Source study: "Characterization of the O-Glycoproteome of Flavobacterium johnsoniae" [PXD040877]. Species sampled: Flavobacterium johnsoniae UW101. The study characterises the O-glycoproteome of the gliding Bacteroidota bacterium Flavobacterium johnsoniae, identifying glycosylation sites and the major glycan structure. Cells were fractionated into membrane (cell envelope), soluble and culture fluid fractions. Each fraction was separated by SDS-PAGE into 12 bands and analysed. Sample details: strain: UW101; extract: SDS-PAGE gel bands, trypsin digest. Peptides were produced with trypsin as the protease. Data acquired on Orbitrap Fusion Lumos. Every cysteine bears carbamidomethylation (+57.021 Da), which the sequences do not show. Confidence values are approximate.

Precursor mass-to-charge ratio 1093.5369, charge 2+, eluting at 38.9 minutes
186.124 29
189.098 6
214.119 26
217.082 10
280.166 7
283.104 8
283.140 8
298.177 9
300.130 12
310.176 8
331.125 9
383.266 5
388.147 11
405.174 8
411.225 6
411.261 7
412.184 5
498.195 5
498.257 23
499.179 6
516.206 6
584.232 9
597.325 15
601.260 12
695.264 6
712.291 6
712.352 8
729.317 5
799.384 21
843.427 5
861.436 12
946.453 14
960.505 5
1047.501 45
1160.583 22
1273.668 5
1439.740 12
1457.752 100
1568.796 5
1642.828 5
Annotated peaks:
| m/z | ion |
|---|---|
| 310.176 | y2 +YK |
| 411.225 | y3 +T |
| 498.257 | y4 +S |
| 597.325 | y5 +V |
| 712.352 | y6 +D |
| 799.384 | y7 +S |
| 946.453 | y8 +F |
| 1047.501 | y9 +T |
| 1160.583 | y10 +I |
| 1273.668 | y11 +L |
| 1457.752 | y13 +PS |
| 1642.828 | y15 +GQ |
| 214.119 | b2 +NV |
| 601.260 | b6 |
| 729.317 | b7 +Q |
| 1439.740 | y13-H2O |
| 1568.796 | y14-NH3 |
| 283.140 | b3-H2O |
| 412.184 | b4-H2O |
| 584.232 | b6-NH3 |
| 712.291 | b7-NH3 |
| 186.124 | a2 |
| 217.082 | internal SE |
| 280.166 | internal PSL-H2O |
| 298.177 | internal PSL |
| 300.130 | internal NGQ |
| 331.125 | internal SEN |
| 388.147 | internal SENG |
| 411.261 | internal PSLI |
Hits:
#1 NVSENGQPSLITFSDVSTYK (99%)
Modifications: none
Elemental formula: C95H148N24O35
Protein match: Peptidase family M4, thermolysin (Fjoh_0886, A5FLJ5)
Location: 33-52
Species: Flavobacterium johnsoniae
Observed mass: 2185.059 Da